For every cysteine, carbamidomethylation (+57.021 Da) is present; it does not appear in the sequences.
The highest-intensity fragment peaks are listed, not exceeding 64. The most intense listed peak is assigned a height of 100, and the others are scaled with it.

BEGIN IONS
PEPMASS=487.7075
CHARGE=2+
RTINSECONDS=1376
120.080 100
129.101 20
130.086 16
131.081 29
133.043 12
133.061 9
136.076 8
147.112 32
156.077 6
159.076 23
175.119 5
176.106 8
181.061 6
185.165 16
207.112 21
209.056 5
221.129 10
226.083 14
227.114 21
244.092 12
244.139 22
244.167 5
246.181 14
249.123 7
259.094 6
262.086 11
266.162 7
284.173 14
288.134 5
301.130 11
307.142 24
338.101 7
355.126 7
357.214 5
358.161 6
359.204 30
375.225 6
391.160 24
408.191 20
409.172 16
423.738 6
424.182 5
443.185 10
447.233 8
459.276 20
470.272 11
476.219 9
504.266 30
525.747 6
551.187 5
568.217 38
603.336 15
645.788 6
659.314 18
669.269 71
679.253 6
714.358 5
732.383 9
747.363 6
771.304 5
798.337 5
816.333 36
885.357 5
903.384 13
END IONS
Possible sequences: {"ASFTCTCK": 0.99}
PTMs: only the fixed ones
Chemical formula: C39H63N11O14S2
Calculated monoisotopic mass: 973.3997 Da
Mass error: +0.7 ppm
Matched intensity: 52%
Bond coverage: 6 of 7
Organism: Homo sapiens
Stretches of unproven order: A1-S2
Peaks accounted for:
| m/z | ion |
|---|---|
| 120.080 | imm(F) |
| 129.101 | y1-18 |
| 130.086 | y1-17 |
| 131.081 | a2 |
| 133.043 | imm(C(cam)) |
| 147.112 | y1 |
| 159.076 | b2 |
| 221.129 | int(FT-28) |
| 249.123 | int(FT) |
| 262.086 | int(TC) |
| 288.134 | b3-18 |
| 307.142 | y2 |
| 391.160 | y3-17 |
| 408.191 | y3 |
| 443.185 | y7-18^2+ |
| 551.187 | y4-17 |
| 568.217 | y4 |
| 669.269 | y5 |
| 816.333 | y6 |
| 885.357 | y7-18 |

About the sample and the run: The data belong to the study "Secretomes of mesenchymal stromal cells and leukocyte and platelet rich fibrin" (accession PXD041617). Derived from Homo sapiens. The sample: material: L-PRF conditioned medium; extract: conditioned medium, 3 kDa ultrafiltration. Protease: trypsin. Acquisition details: instrument LTQ Orbitrap Elite, fragmentation HCD.